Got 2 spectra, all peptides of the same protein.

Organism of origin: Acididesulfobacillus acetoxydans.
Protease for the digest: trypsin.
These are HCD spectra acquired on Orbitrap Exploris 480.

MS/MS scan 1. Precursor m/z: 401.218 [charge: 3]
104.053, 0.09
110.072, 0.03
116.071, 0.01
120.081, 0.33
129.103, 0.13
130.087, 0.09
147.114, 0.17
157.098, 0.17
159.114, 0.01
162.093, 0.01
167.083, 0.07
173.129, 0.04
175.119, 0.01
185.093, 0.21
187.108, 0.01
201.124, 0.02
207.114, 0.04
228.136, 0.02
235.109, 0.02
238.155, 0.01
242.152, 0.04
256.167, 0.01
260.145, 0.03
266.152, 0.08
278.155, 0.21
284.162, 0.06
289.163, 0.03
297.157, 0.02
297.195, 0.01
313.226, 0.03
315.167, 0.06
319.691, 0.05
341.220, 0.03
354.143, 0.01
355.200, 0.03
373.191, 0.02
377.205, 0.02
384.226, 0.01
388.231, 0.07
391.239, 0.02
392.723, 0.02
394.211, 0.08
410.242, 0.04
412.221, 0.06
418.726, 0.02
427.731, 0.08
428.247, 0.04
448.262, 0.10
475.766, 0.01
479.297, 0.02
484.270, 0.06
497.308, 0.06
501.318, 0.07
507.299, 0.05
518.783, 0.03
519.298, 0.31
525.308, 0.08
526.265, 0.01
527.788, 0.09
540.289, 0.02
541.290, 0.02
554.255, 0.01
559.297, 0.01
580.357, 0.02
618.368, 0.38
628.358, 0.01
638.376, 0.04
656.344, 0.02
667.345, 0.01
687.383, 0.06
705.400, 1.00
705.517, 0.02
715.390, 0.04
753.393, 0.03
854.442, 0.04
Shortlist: {"FSLTDHLVGGR": "almost certain"}
Fragment ions: 110.072 -> Imm-H; 120.081 -> Imm-F; 175.119 -> y1; 207.114 -> a2; 235.109 -> b2; 289.163 -> y3; 319.691 -> y6²⁺; 354.143 -> int. TDH; 377.205 -> y7²⁺; 388.231 -> y4; 418.726 -> y8-H2O²⁺; 427.731 -> y8²⁺; 484.270 -> y9²⁺; 501.318 -> y5; 518.783 -> y10-H2O²⁺; 527.788 -> y10²⁺; 638.376 -> y6; 854.442 -> y8

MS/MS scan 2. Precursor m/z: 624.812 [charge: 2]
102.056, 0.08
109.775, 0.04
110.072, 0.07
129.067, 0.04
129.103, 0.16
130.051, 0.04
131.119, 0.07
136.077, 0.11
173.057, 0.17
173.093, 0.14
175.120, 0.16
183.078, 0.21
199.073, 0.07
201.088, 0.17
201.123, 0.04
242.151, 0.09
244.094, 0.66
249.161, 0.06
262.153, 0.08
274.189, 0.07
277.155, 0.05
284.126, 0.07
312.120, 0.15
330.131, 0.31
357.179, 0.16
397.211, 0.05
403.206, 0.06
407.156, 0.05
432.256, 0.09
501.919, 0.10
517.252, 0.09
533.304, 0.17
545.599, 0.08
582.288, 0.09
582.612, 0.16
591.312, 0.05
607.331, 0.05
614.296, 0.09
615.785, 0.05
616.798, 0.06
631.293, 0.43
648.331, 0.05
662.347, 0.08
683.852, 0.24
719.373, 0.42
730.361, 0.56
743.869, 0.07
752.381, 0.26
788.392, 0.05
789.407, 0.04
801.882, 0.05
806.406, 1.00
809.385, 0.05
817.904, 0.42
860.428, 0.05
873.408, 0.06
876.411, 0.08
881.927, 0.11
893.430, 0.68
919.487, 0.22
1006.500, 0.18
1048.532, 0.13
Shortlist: {"EAEISGETGISR": "almost certain"}
Fragment ions: 102.056 -> a1; 173.093 -> a2; 175.120 -> y1; 183.078 -> b2-H2O; 201.088 -> b2; 262.153 -> y2; 312.120 -> b3-H2O; 330.131 -> b3; 432.256 -> y4; 533.304 -> y5; 662.347 -> y6; 719.373 -> y7; 788.392 -> y8-H2O; 806.406 -> y8; 919.487 -> y9; 1048.532 -> y10
Probable co-eluting peptide: DGALYVNNGNGR, charge 2, m/z 625.30; its peaks: 173.057 -> b2; 244.094 -> b3; 357.179 -> b4; 403.206 -> y4; 517.252 -> y5; 631.293 -> y6; 730.361 -> y7; 893.430 -> y8

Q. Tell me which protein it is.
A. 3-isopropylmalate dehydratase (DEACI_0558, A0A8S0XX40).

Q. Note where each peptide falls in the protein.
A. FSLTDHLVGGR (376-386), EAEISGETGISR (740-751).

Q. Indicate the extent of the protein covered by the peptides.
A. 3% (23 of 910 residues).